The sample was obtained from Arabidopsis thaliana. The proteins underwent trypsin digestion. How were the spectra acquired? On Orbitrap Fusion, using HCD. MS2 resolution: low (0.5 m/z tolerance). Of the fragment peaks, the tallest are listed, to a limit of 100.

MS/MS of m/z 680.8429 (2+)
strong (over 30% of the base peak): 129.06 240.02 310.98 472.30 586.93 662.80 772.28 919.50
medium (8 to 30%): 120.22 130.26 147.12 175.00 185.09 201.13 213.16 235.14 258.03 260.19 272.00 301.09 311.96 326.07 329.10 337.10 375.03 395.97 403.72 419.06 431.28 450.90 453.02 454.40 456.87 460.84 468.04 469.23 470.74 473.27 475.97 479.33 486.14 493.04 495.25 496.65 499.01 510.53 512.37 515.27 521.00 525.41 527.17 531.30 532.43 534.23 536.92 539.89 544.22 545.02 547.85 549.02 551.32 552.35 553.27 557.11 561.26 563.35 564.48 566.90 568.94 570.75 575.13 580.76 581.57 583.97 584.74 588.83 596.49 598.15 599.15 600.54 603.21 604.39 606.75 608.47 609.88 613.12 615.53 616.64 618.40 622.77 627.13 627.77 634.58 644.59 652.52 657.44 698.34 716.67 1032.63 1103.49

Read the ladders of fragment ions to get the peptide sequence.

The 2+ precursor ion, m/z 680.8429, has neutral mass 1359.671 Da.

Beginning at water plus a proton (19.018), read the y ions from the C-terminus:
y1 147.12: +128.10 = K/Q
y2 260.19: +113.07 = L/I
y4 472.30: +212.11 = a gap that fits D + P, or L/I + V (order open)
y5 600.54: +128.24 = K/Q
y6 657.44: +56.90 = G
y7 772.28: +114.84 = D
y8 919.50: +147.22 = F
y9 1032.63: +113.13 = L/I
y10 1103.49: +70.86 = A
Remainder from the last y ion to MH+: 257.19 = a gap that fits A + W, or E + K/Q, or R + T (order open)

b ladder, starting at 1.007 for a proton, read from the N-terminus:
b2 258.03: +257.02 = a gap that fits A + W, or E + K/Q, or R + T (order open)
b3 329.10: +71.07 = A

So far the sequence reads [257.02 Da]ALFDG(K/Q)[212.11 Da]L(K/Q), with masses in place of the unread parts. I and L are not distinguished.

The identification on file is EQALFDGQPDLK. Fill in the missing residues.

Gap 257.02 -> EQ (257.101)
Gap 212.11 -> PD (212.080)
The whole peptide comes to 1359.667 Da, against 1359.671 measured.

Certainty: confident, 99%
Identified fragments: {"y4": 472.30, "b3-H2O": 310.98, "b2-H2O": 240.02, "y8": 919.50, "y1-H2O": 129.06, "y7": 772.28, "y2": 260.19, "b3": 329.10, "y6": 657.44, "y5": 600.54, "b2": 258.03, "y9": 1032.63, "y10": 1103.49, "a5": 561.26, "y1": 147.12, "immonium F": 120.22, "y4 iso1": 473.27, "a3": 301.09}